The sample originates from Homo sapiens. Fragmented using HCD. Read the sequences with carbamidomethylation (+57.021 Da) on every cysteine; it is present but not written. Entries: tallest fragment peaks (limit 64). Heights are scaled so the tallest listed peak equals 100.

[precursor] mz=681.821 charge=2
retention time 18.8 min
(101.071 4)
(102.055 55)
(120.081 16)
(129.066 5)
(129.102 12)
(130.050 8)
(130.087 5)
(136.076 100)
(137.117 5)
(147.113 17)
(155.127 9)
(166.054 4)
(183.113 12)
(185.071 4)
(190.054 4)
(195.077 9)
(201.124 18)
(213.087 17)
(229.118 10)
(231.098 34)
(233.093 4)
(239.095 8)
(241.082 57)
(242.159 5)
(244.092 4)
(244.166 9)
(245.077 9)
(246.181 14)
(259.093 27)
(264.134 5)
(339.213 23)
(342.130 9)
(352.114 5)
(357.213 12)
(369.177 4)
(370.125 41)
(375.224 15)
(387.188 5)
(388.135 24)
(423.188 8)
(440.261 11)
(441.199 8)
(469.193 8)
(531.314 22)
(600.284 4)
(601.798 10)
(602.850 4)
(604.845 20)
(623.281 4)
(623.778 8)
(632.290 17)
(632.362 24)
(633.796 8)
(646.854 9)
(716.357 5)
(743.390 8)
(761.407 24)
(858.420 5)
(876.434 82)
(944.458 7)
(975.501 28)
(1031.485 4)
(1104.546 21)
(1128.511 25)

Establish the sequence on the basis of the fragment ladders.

The neutral mass is 1361.627 Da for the 2+ precursor at m/z 681.821.

We read the y series from the C-terminus, starting from water plus a proton (19.018):
y1 147.113: +128.095 = K
y2 246.181: +99.068 = V
y3 375.224: +129.043 = E
y? 531.314: +156.090 = a gap (could be R, or G + V, in either order)
y? 632.362: +101.048 = T
y? 761.407: +129.045 = E
y? 876.434: +115.027 = D
y? 975.501: +99.067 = V
y? 1104.546: +129.045 = E
What is left from the last y ion to MH+: 258.09 = perhaps E + E

b series, read from the N-terminus, starting from a proton (1.007):
b2 259.093: +258.086 = perhaps E + E
b3 388.135: +129.042 = E

These steps get as far as <258.086>EVDET<156.090>EVK, leaving the gaps open.

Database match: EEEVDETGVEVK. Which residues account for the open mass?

EE weighs 258.085, for the gap of 258.086.
GV weighs 156.090, for the gap of 156.090.
Its calculated mass is 1361.620 Da, and the precursor gives 1361.627.

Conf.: secure
Marked peaks:
| m/z | ion |
|---|---|
| 102.055 | a1 |
| 129.102 | y1-H2O |
| 130.087 | y1-NH3 |
| 147.113 | y1 |
| 201.124 | int. EV-CO |
| 229.118 | int. EV |
| 231.098 | a2 |
| 241.082 | b2-H2O |
| 245.077 | int. DE |
| 246.181 | y2 |
| 259.093 | b2 |
| 357.213 | y3-H2O |
| 370.125 | b3-H2O |
| 375.224 | y3 |
| 387.188 | int. ETGV |
| 388.135 | b3 |
| 469.193 | b4-H2O |
| 531.314 | y5 |
| 632.362 | y6 |
| 743.390 | y7-H2O |
| 761.407 | y7 |
| 858.420 | y8-H2O |
| 876.434 | y8 |
| 975.501 | y9 |
| 1104.546 | y10 |